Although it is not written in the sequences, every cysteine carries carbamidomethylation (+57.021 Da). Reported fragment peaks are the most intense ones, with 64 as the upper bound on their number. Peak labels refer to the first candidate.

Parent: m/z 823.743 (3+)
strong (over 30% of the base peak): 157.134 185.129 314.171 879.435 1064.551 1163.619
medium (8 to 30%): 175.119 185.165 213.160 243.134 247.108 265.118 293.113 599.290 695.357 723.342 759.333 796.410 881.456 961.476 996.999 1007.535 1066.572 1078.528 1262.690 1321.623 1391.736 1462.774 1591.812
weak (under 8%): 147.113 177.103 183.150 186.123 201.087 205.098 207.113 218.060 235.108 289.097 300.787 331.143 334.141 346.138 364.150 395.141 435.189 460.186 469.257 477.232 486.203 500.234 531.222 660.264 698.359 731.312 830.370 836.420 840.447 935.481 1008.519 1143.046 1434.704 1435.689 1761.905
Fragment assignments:
157.134	a2
175.119	y1
185.129	b2
186.123	int(GK)
201.087	int(EA)
207.113	int(YA-CO)
218.060	int(CG)
235.108	int(YA)
243.134	int(LE)
265.118	int(EY-CO)
289.097	int(ACG)
293.113	int(EY)
314.171	b3
331.143	int(CGI)
346.138	int(EYA-H2O)
364.150	int(EYA)
395.141	int(YAC)
460.186	int(CGIE)
469.257	y3
477.232	b4
695.357	y5
796.410	y14 2+
879.435	y7
881.456	y16 2+
961.476	y17 2+
996.999	y18 2+
1007.535	y8
1064.551	y9
1078.528	y19 2+
1143.046	y20 2+
1163.619	y10
1262.690	y11
1391.736	y12
1462.774	y13
1591.812	y14
1761.905	y16
Proposed sequence: ALEYACGIEAEVVGKPSPEFFR
P(correct): 0.99
Mods: only the fixed ones
Theoretical neutral mass: 2468.2046 Da
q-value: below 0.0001
Neutral mass: 2468.207 Da

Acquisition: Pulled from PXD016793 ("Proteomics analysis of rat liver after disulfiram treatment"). This sample is of Rattus norvegicus origin. Experimental condition: strain: Sprague-Dawley; material: liver; treatment: disulfiram; dose: 100 mg/kg body weight; medium: standard diet; time: 12 weeks. Protease used: trypsin. How were the spectra acquired? On Q Exactive, using HCD.